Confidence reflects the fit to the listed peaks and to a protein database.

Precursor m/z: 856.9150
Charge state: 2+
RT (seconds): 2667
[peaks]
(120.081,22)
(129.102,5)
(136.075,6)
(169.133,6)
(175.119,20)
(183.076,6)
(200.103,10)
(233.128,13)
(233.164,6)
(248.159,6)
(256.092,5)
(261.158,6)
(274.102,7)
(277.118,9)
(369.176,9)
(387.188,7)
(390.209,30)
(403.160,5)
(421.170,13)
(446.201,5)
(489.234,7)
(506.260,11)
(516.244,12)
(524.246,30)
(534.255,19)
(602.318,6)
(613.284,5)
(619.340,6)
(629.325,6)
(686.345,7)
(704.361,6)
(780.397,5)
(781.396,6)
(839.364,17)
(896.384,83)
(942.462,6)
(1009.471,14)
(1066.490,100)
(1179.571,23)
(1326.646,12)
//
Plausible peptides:
1) IGSEFIGIGGNYDGTGR, 99%
Modified residues: none | Chemical formula: C74H113N21O26 | Calculated mass: 1711.8166 Da | Mass error: -0.7 ppm | Backbone bonds with an ion: 8 of 16 | Protein match: Dipeptidase 3 (DPEP3, Q9H4B8) | Location: 349-365 | Species: Homo sapiens
Peak assignments: y1+ at 175.119 | y4+ at 390.209 | y8+ at 839.364 | y9+ at 896.384 | y10+ at 1009.471 | y11+ at 1066.490 | y12+ at 1179.571 | y13+ at 1326.646 | b4+ at 387.188 | b5+ at 534.255 | b7+ at 704.361 | b4-H2O+ at 369.176 | b5-H2O+ at 516.244 | b6-H2O+ at 629.325 | b7-H2O+ at 686.345 | a5+ at 506.260 | int FI-CO at 233.164 | int GSE-H2O at 256.092 | int FI at 261.158 | int GSE at 274.102 | int EF at 277.118 | int GSEF at 421.170 | immonium F at 120.081 | immonium Y at 136.075

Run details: The sample was prepared from Homo sapiens. Peptides were fragmented with HCD.